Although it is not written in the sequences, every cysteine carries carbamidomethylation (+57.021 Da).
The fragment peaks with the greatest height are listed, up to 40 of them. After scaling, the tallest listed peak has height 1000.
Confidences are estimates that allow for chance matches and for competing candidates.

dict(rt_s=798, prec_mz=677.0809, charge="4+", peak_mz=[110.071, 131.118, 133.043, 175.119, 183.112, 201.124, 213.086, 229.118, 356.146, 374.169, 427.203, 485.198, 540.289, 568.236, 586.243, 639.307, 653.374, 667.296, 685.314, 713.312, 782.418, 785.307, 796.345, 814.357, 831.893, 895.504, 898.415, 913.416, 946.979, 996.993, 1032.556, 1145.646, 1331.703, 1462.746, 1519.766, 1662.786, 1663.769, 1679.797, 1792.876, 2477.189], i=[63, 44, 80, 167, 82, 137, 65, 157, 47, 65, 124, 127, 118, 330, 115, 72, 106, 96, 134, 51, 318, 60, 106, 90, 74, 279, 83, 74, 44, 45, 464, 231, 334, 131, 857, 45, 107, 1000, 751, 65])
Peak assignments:
175.119 → y1
427.203 → y3
540.289 → y4
653.374 → y5
782.418 → y6
895.504 → y7
1032.556 → y8
1145.646 → y9
1331.703 → y11
1462.746 → y12
1519.766 → y13
1679.797 → y14
1792.876 → y15
996.993 → y17++
2477.189 → y22
229.118 → b2
713.312 → b7
814.357 → b8
913.416 → b9
1662.786 → y14-NH3
831.893 → y14-NH3++
796.345 → b8-H2O
201.124 → a2
685.314 → a7
213.086 → int(DP)
374.169 → int(SGQT)
485.198 → int(PDSGQ)
586.243 → int(PDSGQT)
110.071 → Imm-H
133.043 → Imm-C(cam)
Putative peptide: LDPDSGQTVLCGMGELHIEIIHDR - 0.99
Elemental formula: C114H185N33O39S2 | Mass error: -0.1 ppm | Cleavages seen: 16 of 23 | Neutral mass: 2704.294 Da

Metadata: Proteins were proteolysed with trypsin. Note that the instrument was Orbitrap Fusion Lumos.